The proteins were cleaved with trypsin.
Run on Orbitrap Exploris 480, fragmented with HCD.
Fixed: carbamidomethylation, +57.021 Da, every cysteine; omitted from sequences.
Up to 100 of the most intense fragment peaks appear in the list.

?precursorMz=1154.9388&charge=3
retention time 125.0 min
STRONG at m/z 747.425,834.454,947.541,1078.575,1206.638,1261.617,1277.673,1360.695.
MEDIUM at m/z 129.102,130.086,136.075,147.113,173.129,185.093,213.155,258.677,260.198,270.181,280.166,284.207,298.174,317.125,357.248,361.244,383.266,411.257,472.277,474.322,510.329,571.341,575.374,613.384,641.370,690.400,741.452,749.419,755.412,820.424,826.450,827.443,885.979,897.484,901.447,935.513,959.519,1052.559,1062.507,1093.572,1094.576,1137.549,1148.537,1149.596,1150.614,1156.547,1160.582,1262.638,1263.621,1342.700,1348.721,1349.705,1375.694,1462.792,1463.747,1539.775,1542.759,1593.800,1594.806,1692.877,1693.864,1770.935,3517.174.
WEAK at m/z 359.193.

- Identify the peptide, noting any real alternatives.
  SIGTTSTQKDEIVPSLIVMNAAGAMLSGDTLTLK
Conf.: almost certain

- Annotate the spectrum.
  1360.70: b13, 1206.64: y12, 1277.67: y13, 834.45: y8, 1078.58: y10, 747.43: y7, 947.54: y9, 1261.62: b12, 411.26: internal PSLI, 510.33: internal PSLIV, 298.17: internal PSL, 361.24: y3, 280.17: internal PSL-H2O, 1594.81: y31-NH3 2+, 147.11: y1, 1593.80: y16, 885.98: b17 2+, 1348.72: y14, 1770.94: b17, 1342.70: b13-H2O, 820.42: b16-H2O 2+, 1349.71: b27-H2O 2+, 1148.54: b11, 575.37: y5, 260.20: y2, 1542.76: b31-H2O 2+, 130.09: y1-NH3, 474.32: y4, 1692.88: y17, 1093.57: b21 2+, 185.09: internal PS, 641.37: internal PSLIVM, 935.51: b18 2+, 690.40: y6, 317.13: internal MNA, 129.10: y1-H2O, 173.13: a2, 359.19: b4

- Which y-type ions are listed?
  y1, y2, y3, y4, y5, y6, y7, y8, y9, y10, y12, y13, y14, y16 and y17.